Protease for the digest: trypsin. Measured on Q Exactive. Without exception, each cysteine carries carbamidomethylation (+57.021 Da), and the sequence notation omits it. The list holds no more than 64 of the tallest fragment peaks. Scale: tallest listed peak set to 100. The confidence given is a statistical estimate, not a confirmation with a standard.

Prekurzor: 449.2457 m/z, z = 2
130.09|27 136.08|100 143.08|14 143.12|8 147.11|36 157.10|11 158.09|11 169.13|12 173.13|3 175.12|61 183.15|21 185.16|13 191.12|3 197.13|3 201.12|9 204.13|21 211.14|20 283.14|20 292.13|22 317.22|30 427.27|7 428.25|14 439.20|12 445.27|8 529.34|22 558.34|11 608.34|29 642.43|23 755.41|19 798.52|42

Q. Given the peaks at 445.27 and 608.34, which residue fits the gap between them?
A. The two peaks differ by 163.07; this matches tyrosine (Y), residue mass 163.06.

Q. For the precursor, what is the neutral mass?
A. Taking the proton mass 1.00728 off the m/z and then multiplying by 2 gives 896.477 Da.

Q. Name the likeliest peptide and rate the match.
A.
- AAFYQLGK (firm, 99%)

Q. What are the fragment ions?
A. 136.08: Y immonium, 147.11: y1, 317.22: y3, 608.34: y5, 130.09: y1-NH3, 292.13: YQ internal, 204.13: y2, 755.41: y6, 428.25: y4-NH3, 143.08: b2, 439.20: FYQ internal, 445.27: y4, 427.27: y4-H2O

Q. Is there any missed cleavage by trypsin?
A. There are none.